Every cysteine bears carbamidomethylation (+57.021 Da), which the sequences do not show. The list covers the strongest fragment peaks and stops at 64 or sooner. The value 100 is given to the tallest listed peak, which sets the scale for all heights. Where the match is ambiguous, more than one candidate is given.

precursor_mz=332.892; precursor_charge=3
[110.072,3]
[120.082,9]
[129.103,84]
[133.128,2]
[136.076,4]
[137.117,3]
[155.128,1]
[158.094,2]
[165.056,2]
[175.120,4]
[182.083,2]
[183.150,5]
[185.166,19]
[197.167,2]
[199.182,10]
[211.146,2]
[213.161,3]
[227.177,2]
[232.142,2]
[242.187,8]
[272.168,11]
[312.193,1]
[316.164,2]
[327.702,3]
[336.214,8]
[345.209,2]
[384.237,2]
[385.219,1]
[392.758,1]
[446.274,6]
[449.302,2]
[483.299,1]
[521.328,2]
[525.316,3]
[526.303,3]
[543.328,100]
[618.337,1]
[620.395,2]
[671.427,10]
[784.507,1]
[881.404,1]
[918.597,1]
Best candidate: VLLKPLTGR
ID confidence: 0.99
Other contenders: none found
Chemical formula: C46H85N13O11
Monoisotopic mass: 995.6492 Da
Explained intensity: 62%
Source protein: RNA pseudouridylate synthase domain-containing protein 1 (RPUSD1, Q9UJJ7)
Position in protein: 164-172
Organism: Homo sapiens
Neutral mass: 995.654 Da
Ion assignments: 158.094 y1-NH3, 175.120 y1, 183.150 internal-PL-CO, 185.166 a2, 199.182 internal-LL-CO, 211.146 internal-PL, 213.161 b2, 227.177 internal-LL, 232.142 y2, 242.187 internal-LK, 272.168 y5(2+), 312.193 internal-PLT, 316.164 y3-NH3, 327.702 y6-NH3(2+), 336.214 y6(2+), 392.758 y7(2+), 446.274 y4, 449.302 y8(2+), 525.316 y5-H2O, 526.303 y5-NH3, 543.328 y5, 671.427 y6, 784.507 y7

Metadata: Sample: Homo sapiens. Recorded for this sample: extract: whole proteome; method: triplex SILAC (light/medium/heavy), basic reversed-phase fractionation, Q Exactive; silac mix: light DMSO, medium lenalidomide 1 uM, heavy lenalidomide 10 uM; fraction: 21. Digest: trypsin. Fragmentation was done with HCD.